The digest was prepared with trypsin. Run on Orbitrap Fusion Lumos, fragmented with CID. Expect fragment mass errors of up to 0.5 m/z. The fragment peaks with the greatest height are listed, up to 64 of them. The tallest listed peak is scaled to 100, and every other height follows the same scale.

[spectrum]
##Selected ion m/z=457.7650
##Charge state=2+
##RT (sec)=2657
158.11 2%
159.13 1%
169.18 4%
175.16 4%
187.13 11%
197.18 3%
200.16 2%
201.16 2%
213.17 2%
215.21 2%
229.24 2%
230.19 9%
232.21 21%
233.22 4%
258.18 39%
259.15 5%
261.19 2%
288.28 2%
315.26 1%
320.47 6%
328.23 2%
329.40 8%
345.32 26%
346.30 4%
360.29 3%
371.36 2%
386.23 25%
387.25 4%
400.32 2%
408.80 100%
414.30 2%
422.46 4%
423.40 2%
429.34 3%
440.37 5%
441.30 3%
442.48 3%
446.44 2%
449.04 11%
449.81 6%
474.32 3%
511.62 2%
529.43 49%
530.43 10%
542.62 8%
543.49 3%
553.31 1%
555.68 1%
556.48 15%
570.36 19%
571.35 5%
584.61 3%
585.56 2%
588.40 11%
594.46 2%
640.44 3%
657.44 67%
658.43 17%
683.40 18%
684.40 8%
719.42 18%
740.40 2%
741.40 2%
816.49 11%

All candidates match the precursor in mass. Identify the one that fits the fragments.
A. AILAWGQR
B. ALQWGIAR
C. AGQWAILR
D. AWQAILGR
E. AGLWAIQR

D fits best.

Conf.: 0.99
Peak labels: [(175.16, "y1"), (215.21, "y2-NH3"), (230.19, "a2"), (232.21, "y2"), (258.18, "b2"), (328.23, "y3-NH3"), (329.40, "y6++"), (345.32, "y3"), (386.23, "b3"), (387.25, "b3 isotope"), (449.04, "p-H2O++"), (529.43, "y5"), (530.43, "y5 isotope"), (570.36, "b5"), (571.35, "b5 isotope"), (640.44, "y6-NH3"), (657.44, "y6"), (658.43, "y6 isotope"), (683.40, "b6"), (684.40, "b6 isotope"), (740.40, "b7")]